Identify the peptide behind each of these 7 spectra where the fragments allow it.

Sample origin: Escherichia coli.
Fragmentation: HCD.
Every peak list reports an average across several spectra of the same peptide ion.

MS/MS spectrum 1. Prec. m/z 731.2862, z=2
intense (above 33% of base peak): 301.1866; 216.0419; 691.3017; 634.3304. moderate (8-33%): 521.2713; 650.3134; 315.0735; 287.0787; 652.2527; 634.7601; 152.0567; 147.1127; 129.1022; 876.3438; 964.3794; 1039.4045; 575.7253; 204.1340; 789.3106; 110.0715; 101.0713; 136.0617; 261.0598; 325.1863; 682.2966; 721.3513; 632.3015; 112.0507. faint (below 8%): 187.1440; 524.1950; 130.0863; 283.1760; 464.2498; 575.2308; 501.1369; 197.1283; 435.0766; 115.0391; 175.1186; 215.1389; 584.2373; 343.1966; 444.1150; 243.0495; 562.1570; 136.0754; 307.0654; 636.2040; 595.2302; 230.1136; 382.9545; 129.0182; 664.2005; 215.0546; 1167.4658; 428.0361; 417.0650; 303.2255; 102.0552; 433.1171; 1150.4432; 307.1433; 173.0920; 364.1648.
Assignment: LT(ph)QYSHGAGCGC(cam)K, very strong, 98%
PTMs: phosphorylation on T2 and carbamidomethylation on C12; Explained intensity: 26%
Annotation: imm(Q) (101.07), imm(H) (110.07), y1-18 (129.10), y1-17 (130.09), imm(Y) (136.08), y1 (147.11), b2-98 (197.13), y2 (307.14), b3-98 (325.19), y3 (364.16), y5 (524.20), y11-18^2+ (575.23), y11-17^2+ (575.73), y11^2+ (584.24), y6 (595.23), y7 (652.25), parent-98^2+ (682.30), y8 (789.31), y9 (876.34), y10 (1039.40), y11-17 (1150.44), y11 (1167.47)

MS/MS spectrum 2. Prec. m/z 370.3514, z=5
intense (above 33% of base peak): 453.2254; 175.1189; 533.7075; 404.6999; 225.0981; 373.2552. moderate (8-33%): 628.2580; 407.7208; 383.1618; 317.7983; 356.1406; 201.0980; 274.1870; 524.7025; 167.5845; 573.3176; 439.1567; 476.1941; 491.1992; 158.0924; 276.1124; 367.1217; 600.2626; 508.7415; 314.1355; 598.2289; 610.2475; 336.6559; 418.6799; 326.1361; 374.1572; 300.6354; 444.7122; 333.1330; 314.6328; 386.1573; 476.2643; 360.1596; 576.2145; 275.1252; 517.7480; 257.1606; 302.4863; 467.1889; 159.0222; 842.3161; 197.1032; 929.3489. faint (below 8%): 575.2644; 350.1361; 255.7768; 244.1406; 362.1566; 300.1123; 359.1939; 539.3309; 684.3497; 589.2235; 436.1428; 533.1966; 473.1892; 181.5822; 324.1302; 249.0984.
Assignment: HSHEHH(ph)ADDEPCVVR, very strong, 99%
PTMs: phosphorylation on H6; Explained intensity: 33%
Annotation: y1-17 (158.09), y1 (175.12), b3^2+ (181.58), a2 (197.10), b2 (225.10), y2-17 (257.16), y2 (274.19), b5^2+ (314.63), b3 (362.16), y3 (373.26), b4-18 (473.19), y4 (476.26), b4 (491.20), y5 (573.32), a5 (600.26), b5-18 (610.25), b5 (628.26), y6-18 (684.35)

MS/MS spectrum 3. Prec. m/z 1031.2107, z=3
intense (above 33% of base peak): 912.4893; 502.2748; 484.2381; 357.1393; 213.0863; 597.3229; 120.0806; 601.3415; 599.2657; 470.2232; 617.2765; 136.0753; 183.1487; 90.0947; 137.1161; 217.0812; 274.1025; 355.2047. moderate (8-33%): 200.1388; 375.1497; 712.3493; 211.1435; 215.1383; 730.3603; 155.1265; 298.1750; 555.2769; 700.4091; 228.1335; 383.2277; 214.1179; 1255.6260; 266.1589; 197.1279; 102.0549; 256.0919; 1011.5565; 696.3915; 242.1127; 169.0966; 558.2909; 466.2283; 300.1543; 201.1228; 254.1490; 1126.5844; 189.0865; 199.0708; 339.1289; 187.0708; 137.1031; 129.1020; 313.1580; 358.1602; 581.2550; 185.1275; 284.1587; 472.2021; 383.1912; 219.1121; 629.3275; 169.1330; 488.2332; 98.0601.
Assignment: DTGTIEIIAPLSGEIVNIEDVPDVVFAEK(+8), very strong, 99%
PTMs: a heavy SILAC label on K29; Explained intensity: 83%
Annotation: imm(E) (102.05), imm(F) (120.08), y1-18 (137.12), y1 (155.13), internal AP (169.10), internal VP-28 (169.13), internal PL-28 (183.15), internal IA (185.13), internal GE (187.07), a2 (189.09), internal VP (197.13), b2-18 (199.07), internal NI-28 (200.14), internal LS (201.12), internal PL (211.14), internal PD (213.09), internal VN (214.12), internal TI (215.14), b2 (217.08), internal FA (219.11), internal NI (228.13), b3-18 (256.09), y2-18 (266.16), b3 (274.10), internal PLS (298.18), internal GEI (300.15), y3 (355.20), b4-18 (357.14), internal IED (358.16), b4 (375.15), b5-18 (470.22), internal NIED (472.20), internal PLSGE (484.24), b5 (488.23), y4 (502.27), y10-17^2+ (555.28), internal PDVVF (558.29), internal PLSGEI (597.32), b6-18 (599.27), y5 (601.34), b6 (617.28), internal PDVVFA (629.33), y6 (700.41), b7-18 (712.35), b7 (730.36), y8 (912.49), y10 (1126.58), y11 (1255.63)

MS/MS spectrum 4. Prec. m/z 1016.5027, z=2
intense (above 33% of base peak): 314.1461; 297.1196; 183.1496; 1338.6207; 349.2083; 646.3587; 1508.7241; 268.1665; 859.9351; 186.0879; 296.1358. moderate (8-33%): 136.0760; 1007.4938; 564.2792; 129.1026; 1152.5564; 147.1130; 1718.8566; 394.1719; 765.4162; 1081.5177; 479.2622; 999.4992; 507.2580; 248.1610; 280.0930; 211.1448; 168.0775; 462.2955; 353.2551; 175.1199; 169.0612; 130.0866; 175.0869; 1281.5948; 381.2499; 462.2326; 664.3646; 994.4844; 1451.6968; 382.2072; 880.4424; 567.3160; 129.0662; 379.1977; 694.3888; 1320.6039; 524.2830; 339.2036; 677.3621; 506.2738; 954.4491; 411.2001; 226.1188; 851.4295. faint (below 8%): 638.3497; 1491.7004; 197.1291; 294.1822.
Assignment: QGQPIGLGEASNDTW(ox)ITTK, very strong, 99%
PTMs: oxidation on W15; Explained intensity: 83%
Annotation: y1-18 (129.10), y1-17 (130.09), y1 (147.11), b2-18 (168.08), b2-17 (169.06), internal PI-28 (183.15), b2 (186.09), internal PI (211.14), internal QP (226.12), y2 (248.16), internal PIG (268.17), b3-18 (296.14), b3-17 (297.12), b3 (314.15), internal QPI (339.20), y3 (349.21), internal PIGL (381.25), b4-17 (394.17), b4 (411.20), y4 (462.30), b5-18 (506.27), b5-17 (507.26), b5 (524.28), b6-17 (564.28), internal PIGLGE (567.32), y5-18 (646.36), y5 (664.36), b7-17 (677.36), b7 (694.39), y6 (765.42), y16-17^2+ (851.43), y16^2+ (859.94), y8 (994.48), parent-18^2+ (1007.49), y9 (1081.52), b12 (1152.56), y11 (1281.59), y12-18 (1320.60), y12 (1338.62), y13 (1451.70), y14-17 (1491.70), y14 (1508.72), y16 (1718.86)

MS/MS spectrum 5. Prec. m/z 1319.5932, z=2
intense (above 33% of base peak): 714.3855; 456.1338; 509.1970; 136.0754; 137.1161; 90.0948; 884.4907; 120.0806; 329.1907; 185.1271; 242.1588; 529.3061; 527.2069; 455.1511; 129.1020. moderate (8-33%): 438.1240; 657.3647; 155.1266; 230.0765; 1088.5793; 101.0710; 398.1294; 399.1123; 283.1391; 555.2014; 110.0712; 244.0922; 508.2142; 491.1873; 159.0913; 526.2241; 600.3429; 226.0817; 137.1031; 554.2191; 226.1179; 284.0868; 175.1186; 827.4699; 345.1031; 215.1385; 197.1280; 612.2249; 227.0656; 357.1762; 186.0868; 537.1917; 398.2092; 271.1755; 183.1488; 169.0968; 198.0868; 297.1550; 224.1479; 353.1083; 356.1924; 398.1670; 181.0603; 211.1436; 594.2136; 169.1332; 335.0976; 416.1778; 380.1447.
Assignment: QN(deam)GDGVGGSITYDYEGFGIGGAISSSK(deam), weak, 55%
Annotation: a1 (101.07), imm(F) (120.08), imm(Y) (136.08), internal GGA (186.09), b2-18 (226.08), b2-17 (227.07), internal GDG (230.08), b2 (244.09), b3-17 (284.09), internal N(deam)GDG (345.10), internal TYD (380.14), b4-18 (398.13), b4-17 (399.11), b5-18 (455.15), b5-17 (456.13), b6-18 (554.22), b6-17 (555.20), b7-17 (612.22)

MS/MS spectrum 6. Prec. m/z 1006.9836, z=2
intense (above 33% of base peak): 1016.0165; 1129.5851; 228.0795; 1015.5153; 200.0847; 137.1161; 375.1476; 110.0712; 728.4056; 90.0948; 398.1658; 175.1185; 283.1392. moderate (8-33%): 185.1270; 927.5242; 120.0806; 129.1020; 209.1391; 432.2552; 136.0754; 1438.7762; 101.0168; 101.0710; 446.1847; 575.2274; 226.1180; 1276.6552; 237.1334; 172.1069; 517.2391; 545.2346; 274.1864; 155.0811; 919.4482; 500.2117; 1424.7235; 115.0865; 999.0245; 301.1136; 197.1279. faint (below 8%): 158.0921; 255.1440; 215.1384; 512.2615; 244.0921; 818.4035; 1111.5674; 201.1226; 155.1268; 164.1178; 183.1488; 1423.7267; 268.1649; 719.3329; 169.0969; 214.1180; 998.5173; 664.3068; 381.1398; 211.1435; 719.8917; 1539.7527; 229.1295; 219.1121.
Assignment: AK(deam)PGQ(deam)DF(deam)FPLTVNYQER, very weak, 25% / AK(deam)PGQDF(deam)FPLTVNYQ(deam)ER, very weak, 15% / AK(deam)PGQDF(deam)FPLTVN(deam)YQER, very weak, 15%
Annotation (first sequence): imm(Q) (101.07), imm(F) (120.08), imm(Y) (136.08), y1-17 (158.09), y1 (175.12), b2 (201.12)

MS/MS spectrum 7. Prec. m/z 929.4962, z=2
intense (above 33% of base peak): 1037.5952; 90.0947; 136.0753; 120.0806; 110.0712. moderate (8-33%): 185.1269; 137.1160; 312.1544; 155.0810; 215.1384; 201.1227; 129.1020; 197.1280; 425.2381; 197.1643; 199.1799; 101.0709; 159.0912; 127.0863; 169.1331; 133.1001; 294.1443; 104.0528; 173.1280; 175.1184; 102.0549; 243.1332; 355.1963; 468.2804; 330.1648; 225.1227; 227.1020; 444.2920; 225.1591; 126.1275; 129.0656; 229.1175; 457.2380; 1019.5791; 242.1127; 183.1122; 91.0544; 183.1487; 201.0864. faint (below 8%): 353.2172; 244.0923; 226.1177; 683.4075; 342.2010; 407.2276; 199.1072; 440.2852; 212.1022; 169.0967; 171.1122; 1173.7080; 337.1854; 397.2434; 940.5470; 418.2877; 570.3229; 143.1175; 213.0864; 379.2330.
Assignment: EIS(carb)LMK(carb)PGSLLINASR(carb), weak, 60%
Annotation: a1 (102.05), imm(M) (104.05), a2 (215.14), b2-18 (225.12), b2 (243.13)